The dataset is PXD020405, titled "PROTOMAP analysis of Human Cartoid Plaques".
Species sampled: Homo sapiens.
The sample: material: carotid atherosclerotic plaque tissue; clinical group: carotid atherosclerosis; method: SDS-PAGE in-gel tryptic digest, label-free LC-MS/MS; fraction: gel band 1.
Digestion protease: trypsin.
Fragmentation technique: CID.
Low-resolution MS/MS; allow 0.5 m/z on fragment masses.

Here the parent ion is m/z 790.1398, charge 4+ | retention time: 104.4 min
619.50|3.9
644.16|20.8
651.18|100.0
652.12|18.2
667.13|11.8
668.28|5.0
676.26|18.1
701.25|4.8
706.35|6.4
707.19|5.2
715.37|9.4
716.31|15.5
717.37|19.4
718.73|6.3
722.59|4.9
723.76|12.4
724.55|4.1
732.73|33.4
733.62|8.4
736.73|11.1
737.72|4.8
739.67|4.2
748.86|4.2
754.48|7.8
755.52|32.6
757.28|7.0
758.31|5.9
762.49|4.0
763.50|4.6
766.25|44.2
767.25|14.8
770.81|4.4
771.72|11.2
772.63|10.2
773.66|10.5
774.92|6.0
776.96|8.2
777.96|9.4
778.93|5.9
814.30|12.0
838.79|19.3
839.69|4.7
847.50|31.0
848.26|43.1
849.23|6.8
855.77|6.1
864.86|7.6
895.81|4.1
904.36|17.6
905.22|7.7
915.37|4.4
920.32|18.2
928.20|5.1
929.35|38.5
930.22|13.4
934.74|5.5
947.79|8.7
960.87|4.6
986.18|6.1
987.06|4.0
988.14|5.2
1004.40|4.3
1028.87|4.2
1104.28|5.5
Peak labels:
mz,ion
715.37,y14++
766.25,y15++
847.50,y16++
732.73,b14++
814.30,b15++
929.35,b17++
904.36,b9-H2O+ or y17++
Top candidate: LSGVQDGHQDISLLYTEPGAGQTHTAASFR selected as M+1
P(correct): 30%
Could also be: LSGVQDGHQ(+0.98)DISLLYTEPGAGQTHTAASFR [20%]; LSGVQ(+0.98)DGHQDISLLYTEPGAGQTHTAASFR [20%]